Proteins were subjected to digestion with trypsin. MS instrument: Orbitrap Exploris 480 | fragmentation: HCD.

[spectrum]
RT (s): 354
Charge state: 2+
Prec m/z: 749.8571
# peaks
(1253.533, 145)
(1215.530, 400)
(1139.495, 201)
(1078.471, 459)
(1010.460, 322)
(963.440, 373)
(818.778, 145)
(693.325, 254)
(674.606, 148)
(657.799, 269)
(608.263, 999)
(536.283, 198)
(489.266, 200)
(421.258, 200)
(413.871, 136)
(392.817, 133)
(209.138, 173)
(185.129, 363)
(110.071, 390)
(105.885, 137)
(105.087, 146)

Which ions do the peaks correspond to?
y11++ = 608.263 | y10 = 1078.471 | y11 = 1215.530 | imm. H = 110.071 | y9 = 963.440 | b2 = 185.129 | b10 = 1010.460 | y12++ = 657.799 | y13++ = 693.325 | b11 = 1139.495 | b4 = 421.258 | y4 = 489.266 | b5 = 536.283 | b12 = 1253.533

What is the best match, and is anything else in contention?
IAVHDSSNADENVK, 0.99

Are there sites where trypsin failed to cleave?
Count: 0.